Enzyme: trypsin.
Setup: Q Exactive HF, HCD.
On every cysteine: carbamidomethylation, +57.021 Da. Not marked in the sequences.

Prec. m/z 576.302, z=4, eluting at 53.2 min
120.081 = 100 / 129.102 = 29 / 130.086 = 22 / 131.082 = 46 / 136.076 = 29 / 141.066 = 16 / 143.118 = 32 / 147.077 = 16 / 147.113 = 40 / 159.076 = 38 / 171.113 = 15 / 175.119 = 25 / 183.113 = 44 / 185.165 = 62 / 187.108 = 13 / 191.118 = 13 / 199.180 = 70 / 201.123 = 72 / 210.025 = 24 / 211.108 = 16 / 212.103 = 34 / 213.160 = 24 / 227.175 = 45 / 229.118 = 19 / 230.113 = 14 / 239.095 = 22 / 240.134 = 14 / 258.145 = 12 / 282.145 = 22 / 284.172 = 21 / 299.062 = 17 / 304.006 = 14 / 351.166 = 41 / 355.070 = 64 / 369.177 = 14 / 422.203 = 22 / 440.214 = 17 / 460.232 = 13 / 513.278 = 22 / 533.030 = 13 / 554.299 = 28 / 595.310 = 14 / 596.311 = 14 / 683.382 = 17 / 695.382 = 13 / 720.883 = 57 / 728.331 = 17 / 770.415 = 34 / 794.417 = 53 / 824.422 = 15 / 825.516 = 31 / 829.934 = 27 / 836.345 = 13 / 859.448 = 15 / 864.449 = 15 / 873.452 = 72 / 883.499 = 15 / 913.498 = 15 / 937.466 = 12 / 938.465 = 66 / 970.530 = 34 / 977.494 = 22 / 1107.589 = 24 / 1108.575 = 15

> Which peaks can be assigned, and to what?
147.113 → y1 +K
284.172 → y2 +H
513.278 → y4 +TQ
683.382 → y6 +GI
770.415 → y7 +S
883.499 → y8 +I
970.530 → y9 +S
1107.589 → y10 +H
554.299 → y10²⁺
720.883 → y13²⁺ +GYL
794.417 → y14²⁺ +F
829.934 → y15²⁺ +A
873.452 → y16²⁺ +S
229.118 → b2 +EV
129.102 → y1-H2O
130.086 → y1-NH3
864.449 → y16-H2O²⁺
211.108 → b2-H2O
282.145 → b3-H2O
369.177 → b4-H2O
440.214 → b5-H2O
201.123 → a2
131.082 → int AS-CO
141.066 → int AS-H2O
143.118 → int VA-CO
159.076 → int AS
171.113 → int VA
187.108 → int VS
212.103 → int TQ-H2O
230.113 → int TQ
240.134 → int VAS-H2O
258.145 → int VAS
120.081 → imm(F)
136.076 → imm(Y)

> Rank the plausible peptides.
EVASAVSAFGYLHSISGITQHK [secure, 99%]

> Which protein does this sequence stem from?
Probable inactive 1-aminocyclopropane-1-carboxylate synthase-like protein 2 (ACCSL, Q4AC99), residues 413 to 434.

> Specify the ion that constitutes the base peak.
m/z 120.081 is due to imm(F), that is, the immonium ion of phenylalanine.

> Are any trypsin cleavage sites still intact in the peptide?
None were missed.

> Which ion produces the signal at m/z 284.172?
The ion y2 accounts for m/z 284.172: the last 2 residues (HK), charge 1+.